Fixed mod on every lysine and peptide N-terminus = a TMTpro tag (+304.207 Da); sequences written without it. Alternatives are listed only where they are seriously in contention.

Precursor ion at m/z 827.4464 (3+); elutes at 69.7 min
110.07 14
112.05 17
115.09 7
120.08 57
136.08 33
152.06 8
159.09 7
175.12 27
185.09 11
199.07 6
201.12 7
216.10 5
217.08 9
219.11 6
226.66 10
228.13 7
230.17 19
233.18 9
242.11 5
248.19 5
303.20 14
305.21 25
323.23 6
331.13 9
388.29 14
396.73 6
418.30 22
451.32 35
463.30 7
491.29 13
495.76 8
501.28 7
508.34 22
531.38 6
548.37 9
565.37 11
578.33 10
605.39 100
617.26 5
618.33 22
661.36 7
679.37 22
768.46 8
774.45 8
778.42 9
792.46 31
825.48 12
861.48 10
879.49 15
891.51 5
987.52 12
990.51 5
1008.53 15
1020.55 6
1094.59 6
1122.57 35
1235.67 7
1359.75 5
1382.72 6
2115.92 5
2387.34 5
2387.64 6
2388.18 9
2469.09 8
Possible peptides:
- WSTISENLFATTGYPGK - confident, 99%
PTMs: only the fixed ones
Formula: C102[13C]14H176N22[15N]4O33
Precursor mass error: -2.8 ppm
Matched intensity: 62%
Backbone bonds with an ion: 14 of 16
Protein match: Nucleoporin Nup37 (NUP37, Q8NFH4)
Measured neutral mass: 2479.317 Da
Peaks accounted for: 605.39: y3, 120.08: immonium F, 1122.57: b7, 451.32: y1, 136.08: immonium Y, 792.46: b4, 305.21: whole tag, 679.37: b3, 508.34: y2, 1008.53: b6, 879.49: b5, 303.20: y3^2, 491.29: b1, 825.48: y5, 861.48: b5-H2O, 578.33: b2, 217.08: internal-SE, 331.13: internal-SEN, 774.45: b4-H2O, 768.46: y4, 661.36: b3-H2O, 201.12: internal-IS, 1235.67: b8, 159.09: immonium W, 228.13: internal-NL, 463.30: a1, 219.11: internal-FA, 1382.72: b9, 199.07: internal-SE-H2O, 990.51: b6-H2O

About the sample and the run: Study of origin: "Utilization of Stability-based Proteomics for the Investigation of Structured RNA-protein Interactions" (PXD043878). Organism of origin: Homo sapiens. Sample details: strain: LNCaP; material: nuclear lysate. Cleaved with trypsin. Fragmentation: HCD; instrument: Orbitrap Exploris 480.